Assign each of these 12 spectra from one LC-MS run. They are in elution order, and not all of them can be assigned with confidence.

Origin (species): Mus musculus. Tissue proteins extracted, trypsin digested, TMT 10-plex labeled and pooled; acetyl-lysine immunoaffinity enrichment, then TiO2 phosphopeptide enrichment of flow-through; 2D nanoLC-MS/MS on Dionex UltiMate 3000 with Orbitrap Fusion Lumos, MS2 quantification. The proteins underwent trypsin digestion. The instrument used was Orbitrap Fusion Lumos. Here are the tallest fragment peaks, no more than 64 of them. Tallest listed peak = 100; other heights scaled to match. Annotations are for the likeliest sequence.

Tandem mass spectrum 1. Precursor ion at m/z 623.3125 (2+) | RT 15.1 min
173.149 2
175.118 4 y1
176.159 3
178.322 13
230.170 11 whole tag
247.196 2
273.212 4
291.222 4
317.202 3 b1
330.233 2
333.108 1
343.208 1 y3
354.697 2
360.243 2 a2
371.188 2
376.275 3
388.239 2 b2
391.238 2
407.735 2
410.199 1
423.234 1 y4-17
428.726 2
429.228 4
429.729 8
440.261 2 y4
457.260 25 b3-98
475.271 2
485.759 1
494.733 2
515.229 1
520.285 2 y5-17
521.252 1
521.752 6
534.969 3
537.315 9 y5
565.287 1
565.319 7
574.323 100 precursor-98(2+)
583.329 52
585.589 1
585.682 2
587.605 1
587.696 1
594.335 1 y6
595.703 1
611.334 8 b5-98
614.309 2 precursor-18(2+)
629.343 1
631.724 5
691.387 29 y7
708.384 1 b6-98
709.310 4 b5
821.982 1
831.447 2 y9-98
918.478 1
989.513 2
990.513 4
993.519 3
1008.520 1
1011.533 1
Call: [TMT6plex]-SAS[Phospho]PGPPPAR, probability 99%
Modifications: a TMT 6/10/11-plex tag on the N-terminus and phosphorylation on S3; Molecular formula: C48[13C]4H86N14[15N]O18P; Precursor error: -1.0 ppm; Matched intensity: 56%; Measured neutral mass: 1244.610 Da; Stretches of unproven order: P8-A9

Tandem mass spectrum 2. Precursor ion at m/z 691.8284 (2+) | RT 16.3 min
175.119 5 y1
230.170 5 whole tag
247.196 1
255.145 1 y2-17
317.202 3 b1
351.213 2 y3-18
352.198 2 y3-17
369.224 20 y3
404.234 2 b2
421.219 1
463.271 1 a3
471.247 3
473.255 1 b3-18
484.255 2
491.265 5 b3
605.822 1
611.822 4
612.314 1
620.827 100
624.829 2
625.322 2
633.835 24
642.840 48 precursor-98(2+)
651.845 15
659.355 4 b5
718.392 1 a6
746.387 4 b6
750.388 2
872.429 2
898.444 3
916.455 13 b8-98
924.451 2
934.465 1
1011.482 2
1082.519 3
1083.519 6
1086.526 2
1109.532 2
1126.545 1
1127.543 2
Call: [TMT6plex]-SSSPASTS[Phospho]PPR, probability 95%
Modifications: a TMT 6/10/11-plex tag on the N-terminus and phosphorylation on S8; Molecular formula: C51[13C]4H93N15[15N]O23P; Precursor error: -1.4 ppm; Matched intensity: 39%; Measured neutral mass: 1381.642 Da; Stretches of unproven order: P4-A5, T7-S8

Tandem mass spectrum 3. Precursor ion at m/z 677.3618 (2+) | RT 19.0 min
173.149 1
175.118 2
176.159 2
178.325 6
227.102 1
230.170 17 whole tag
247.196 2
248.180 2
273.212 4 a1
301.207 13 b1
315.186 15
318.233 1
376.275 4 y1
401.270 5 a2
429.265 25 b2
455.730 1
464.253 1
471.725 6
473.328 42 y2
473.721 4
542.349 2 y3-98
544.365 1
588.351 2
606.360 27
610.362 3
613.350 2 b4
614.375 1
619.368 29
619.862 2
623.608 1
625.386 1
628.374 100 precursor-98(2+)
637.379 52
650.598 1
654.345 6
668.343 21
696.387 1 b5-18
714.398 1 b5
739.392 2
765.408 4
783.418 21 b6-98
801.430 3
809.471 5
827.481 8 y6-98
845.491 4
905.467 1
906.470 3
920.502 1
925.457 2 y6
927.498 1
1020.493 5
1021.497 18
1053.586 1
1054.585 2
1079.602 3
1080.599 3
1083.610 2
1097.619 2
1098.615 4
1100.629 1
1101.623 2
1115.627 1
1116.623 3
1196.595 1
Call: [TMT6plex]-AQPSTS[Phospho]PK[TMT6plex], probability 98%
Modifications: a TMT 6/10/11-plex tag on the N-terminus, phosphorylation on S6 and a TMT 6/10/11-plex tag on K8; Molecular formula: C50[13C]8H99N12[15N]2O20P; Precursor error: -1.2 ppm; Matched intensity: 48%; Measured neutral mass: 1352.709 Da; Stretches of unproven order: P3-S4

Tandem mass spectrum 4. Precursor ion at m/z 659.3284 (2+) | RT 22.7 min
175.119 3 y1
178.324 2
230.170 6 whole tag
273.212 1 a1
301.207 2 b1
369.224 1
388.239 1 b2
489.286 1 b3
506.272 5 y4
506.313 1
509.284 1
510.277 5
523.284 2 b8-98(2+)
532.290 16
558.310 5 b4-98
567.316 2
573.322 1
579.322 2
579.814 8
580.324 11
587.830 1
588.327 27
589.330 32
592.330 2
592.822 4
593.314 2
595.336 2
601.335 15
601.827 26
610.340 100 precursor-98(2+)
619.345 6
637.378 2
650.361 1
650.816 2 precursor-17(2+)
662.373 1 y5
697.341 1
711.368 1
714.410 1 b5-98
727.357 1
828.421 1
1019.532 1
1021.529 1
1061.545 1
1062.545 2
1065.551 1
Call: [TMT6plex]-ASTS[Phospho]RPFSR, probability 95%
Modifications: a TMT 6/10/11-plex tag on the N-terminus and phosphorylation on S4; Molecular formula: C50[13C]4H90N16[15N]O19P; Precursor error: -1.4 ppm; Matched intensity: 42%; Measured neutral mass: 1316.642 Da; Stretches of unproven order: P6-S8

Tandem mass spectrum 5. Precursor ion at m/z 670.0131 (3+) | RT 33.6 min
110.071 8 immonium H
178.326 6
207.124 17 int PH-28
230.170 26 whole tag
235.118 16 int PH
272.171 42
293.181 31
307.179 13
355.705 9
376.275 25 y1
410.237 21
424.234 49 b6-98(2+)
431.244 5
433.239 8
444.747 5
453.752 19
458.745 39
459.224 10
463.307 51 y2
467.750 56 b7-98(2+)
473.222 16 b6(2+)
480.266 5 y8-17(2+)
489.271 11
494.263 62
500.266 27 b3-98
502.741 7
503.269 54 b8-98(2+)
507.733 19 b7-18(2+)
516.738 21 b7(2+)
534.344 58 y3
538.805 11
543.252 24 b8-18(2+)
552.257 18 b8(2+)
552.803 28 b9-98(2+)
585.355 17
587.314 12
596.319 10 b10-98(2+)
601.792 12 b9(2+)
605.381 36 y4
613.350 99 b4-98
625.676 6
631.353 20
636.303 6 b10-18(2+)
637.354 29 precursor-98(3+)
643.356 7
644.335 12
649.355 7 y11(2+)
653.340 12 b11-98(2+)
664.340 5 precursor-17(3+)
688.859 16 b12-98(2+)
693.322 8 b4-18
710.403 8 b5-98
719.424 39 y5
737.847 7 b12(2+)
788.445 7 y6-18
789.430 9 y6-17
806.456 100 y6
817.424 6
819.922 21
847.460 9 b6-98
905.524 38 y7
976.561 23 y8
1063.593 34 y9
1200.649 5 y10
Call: [TMT6plex]-S[Phospho]NSLPHSAVSNAASK[TMT6plex], probability 55%; else [TMT6plex]-SNS[Phospho]LPHSAVSNAASK[TMT6plex], probability 40%
Measured neutral mass: 2007.017 Da

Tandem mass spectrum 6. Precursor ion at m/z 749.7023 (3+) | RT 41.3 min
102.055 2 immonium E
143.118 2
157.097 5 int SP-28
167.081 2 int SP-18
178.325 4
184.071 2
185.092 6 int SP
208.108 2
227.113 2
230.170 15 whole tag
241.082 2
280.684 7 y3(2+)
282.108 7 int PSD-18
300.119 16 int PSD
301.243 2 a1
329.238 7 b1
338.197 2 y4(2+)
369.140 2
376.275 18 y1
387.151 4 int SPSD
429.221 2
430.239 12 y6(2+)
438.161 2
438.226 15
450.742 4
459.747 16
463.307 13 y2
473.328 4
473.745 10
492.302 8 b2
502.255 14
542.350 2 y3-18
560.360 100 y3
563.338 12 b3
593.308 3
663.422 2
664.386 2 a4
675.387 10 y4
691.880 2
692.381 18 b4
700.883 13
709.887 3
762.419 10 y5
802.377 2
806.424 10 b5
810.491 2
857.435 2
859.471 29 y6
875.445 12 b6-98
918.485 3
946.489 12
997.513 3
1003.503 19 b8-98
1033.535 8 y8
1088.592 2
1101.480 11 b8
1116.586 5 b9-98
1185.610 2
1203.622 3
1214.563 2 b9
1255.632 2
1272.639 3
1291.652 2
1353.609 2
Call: [TMT6plex]-VYAENS[Phospho]AGLSSPSDPSK[TMT6plex], probability 99%
Modifications: a TMT 6/10/11-plex tag on the N-terminus, phosphorylation on S6 and a TMT 6/10/11-plex tag on K17; Molecular formula: C88[13C]8H154N21[15N]2O36P; Precursor error: -1.0 ppm; Matched intensity: 72%; Measured neutral mass: 2246.085 Da; Stretches of unproven order: S6-G8

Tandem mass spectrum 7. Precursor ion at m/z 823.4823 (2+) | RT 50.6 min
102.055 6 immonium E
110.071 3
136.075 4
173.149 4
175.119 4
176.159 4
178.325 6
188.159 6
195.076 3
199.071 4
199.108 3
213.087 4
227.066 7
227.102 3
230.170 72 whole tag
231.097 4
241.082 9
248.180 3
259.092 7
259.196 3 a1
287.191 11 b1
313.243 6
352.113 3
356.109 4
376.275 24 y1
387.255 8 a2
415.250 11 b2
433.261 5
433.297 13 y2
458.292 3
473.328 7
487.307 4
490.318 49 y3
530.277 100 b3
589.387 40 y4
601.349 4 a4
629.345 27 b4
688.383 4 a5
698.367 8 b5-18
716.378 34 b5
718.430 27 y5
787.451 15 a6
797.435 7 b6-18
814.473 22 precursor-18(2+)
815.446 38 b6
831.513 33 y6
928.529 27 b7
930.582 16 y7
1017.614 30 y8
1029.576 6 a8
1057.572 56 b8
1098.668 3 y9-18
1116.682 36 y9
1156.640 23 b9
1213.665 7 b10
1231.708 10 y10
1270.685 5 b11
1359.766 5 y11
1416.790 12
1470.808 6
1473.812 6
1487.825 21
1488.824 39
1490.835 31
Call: [TMT6plex]-GQDVSVLEVGGK[TMT6plex], probability 99%
Modifications: a TMT 6/10/11-plex tag on the N-terminus and a TMT 6/10/11-plex tag on K12; Molecular formula: C66[13C]8H126N16[15N]2O23; Precursor error: +2.9 ppm; Matched intensity: 78%; Measured neutral mass: 1644.950 Da; Stretches of unproven order: none

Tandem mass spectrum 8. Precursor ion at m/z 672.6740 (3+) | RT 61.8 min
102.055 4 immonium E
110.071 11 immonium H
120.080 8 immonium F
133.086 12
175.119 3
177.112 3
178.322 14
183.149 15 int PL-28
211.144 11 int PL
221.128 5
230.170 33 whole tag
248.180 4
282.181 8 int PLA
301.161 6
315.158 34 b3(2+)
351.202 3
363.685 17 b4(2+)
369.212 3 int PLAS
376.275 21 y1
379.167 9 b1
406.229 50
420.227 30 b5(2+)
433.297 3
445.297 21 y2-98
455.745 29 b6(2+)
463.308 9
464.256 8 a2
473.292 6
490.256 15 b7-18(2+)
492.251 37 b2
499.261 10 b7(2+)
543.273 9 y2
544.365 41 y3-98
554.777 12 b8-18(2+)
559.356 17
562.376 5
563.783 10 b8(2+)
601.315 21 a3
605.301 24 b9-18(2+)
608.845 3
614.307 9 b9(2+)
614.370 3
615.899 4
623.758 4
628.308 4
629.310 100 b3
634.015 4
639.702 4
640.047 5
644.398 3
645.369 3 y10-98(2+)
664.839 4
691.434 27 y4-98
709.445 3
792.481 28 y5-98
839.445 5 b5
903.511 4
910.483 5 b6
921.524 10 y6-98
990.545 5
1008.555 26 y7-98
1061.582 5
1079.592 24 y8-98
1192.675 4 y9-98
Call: [TMT6plex]-C[Methylthio]LHPLASETFVS[Phospho]K[TMT6plex], probability 95%; else [TMT6plex]-C[Methylthio]LHPLASET[Phospho]FVSK[TMT6plex], probability 5%
Modifications: a TMT 6/10/11-plex tag on the N-terminus, methylthio (MMTS) blocking on C1, phosphorylation on S12 and a TMT 6/10/11-plex tag on K13; Molecular formula: C81[13C]8H145N18[15N]2O26PS2; Precursor error: -1.3 ppm; Matched intensity: 78%; Measured neutral mass: 2015.000 Da; Stretches of unproven order: F10-V11

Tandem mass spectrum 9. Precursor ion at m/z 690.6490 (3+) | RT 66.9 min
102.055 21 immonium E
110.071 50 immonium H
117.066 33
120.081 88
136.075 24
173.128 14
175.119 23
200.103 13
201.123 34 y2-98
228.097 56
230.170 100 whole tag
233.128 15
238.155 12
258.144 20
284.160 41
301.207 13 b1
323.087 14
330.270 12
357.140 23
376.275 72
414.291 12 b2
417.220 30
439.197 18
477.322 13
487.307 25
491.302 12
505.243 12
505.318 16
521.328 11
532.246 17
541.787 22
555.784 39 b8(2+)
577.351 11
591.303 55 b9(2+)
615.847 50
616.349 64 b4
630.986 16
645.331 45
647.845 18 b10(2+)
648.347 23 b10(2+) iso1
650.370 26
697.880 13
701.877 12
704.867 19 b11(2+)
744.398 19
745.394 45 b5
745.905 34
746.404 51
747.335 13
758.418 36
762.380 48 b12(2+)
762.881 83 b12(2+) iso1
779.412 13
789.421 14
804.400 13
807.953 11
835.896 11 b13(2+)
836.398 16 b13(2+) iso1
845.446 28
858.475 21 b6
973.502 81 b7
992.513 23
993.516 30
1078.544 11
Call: [TMT6plex]-AISDELDHALNDM[Oxidation]TS[Phospho]I, probability 80%; else [TMT6plex]-AISDELDHALNDM[Oxidation]T[Phospho]SI, probability 20%
Measured neutral mass: 2068.925 Da

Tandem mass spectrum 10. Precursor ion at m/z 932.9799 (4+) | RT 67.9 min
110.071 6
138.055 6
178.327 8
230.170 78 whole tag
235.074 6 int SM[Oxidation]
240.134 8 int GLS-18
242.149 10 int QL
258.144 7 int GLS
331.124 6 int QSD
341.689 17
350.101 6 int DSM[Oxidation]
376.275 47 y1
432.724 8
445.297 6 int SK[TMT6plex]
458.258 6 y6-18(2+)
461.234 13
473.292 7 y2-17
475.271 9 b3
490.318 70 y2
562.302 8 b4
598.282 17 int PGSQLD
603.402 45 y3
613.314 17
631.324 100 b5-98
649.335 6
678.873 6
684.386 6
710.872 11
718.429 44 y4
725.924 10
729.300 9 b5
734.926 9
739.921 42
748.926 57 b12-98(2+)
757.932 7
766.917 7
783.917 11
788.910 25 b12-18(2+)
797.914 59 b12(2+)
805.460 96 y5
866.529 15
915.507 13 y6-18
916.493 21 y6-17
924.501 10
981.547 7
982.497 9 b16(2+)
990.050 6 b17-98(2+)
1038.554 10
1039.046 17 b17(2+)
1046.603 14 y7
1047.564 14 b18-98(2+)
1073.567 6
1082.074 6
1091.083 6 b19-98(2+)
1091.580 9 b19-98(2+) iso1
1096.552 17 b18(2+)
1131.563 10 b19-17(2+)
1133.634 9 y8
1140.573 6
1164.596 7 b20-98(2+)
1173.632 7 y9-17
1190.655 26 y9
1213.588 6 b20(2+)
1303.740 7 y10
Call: [TMT6plex]-TGSSS[Phospho]PPGGLSK[TMT6plex]PGSQLDSM[Oxidation]LGSLQSDLNK[TMT6plex], probability 95%
Modifications: a TMT 6/10/11-plex tag on the N-terminus, phosphorylation on S5, a TMT 6/10/11-plex tag on K12, oxidation on M20 and a TMT 6/10/11-plex tag on K30; Molecular formula: C146[13C]12H266N38[15N]3O57PS; Precursor error: -1.2 ppm; Matched intensity: 79%; Measured neutral mass: 3727.890 Da; Stretches of unproven order: T1-S3, P6-K12, P13-Q16, S19-M20, L24-Q25

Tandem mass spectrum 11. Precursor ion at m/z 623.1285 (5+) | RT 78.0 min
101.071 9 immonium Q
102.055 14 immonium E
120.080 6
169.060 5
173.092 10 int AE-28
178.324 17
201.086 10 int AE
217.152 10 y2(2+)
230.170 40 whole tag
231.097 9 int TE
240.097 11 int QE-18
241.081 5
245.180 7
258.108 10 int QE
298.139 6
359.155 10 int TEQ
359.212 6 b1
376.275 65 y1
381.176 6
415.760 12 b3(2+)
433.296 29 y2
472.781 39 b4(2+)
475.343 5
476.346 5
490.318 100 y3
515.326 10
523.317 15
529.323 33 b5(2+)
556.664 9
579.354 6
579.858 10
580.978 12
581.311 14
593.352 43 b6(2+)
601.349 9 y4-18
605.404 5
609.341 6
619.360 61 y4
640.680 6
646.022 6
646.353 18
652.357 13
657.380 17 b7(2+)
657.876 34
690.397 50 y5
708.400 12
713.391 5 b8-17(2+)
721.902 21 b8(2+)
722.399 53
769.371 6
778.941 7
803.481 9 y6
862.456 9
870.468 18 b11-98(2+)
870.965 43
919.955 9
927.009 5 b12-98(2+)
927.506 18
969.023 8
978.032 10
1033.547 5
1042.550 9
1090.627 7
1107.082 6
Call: [TMT6plex]-ENK[TMT6plex]NLQQEIS[Phospho]DLTEQIAEGGK[TMT6plex], probability 98%
Modifications: a TMT 6/10/11-plex tag on the N-terminus, a TMT 6/10/11-plex tag on K3, phosphorylation on S10 and a TMT 6/10/11-plex tag on K21; Molecular formula: C121[13C]12H223N31[15N]3O48P; Precursor error: -1.4 ppm; Matched intensity: 60%; Measured neutral mass: 3110.606 Da; Stretches of unproven order: N2-K3, I9-Q15

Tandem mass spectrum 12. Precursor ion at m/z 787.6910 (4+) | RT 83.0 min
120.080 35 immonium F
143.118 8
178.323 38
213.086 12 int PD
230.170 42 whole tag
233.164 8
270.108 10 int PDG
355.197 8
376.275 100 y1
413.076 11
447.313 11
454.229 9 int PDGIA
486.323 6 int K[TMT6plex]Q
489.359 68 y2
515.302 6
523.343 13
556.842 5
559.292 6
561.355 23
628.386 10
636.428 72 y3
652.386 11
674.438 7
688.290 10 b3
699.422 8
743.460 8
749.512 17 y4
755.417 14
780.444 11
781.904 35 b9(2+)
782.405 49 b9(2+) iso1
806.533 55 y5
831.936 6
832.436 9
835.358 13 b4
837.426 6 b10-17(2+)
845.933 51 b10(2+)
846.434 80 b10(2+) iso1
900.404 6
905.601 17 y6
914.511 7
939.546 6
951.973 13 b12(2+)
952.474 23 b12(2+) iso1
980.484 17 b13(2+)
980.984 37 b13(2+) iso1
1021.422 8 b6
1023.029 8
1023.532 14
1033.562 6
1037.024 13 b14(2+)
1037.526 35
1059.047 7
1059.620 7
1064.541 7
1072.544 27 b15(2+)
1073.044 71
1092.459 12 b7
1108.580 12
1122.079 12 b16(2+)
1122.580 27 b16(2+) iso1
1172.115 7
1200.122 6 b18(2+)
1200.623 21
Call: [TMT6plex]-Y[Phospho]NTFGEALK[TMT6plex]QPDGIAVVGIFLK[TMT6plex], probability 99%
Modifications: a TMT 6/10/11-plex tag on the N-terminus, phosphorylation on Y1, a TMT 6/10/11-plex tag on K9 and a TMT 6/10/11-plex tag on K22; Molecular formula: C136[13C]12H235N29[15N]3O40P; Precursor error: -1.3 ppm; Matched intensity: 67%; Measured neutral mass: 3146.735 Da; Stretches of unproven order: Y1-T3, G5-E6, L8-K9, P11-D12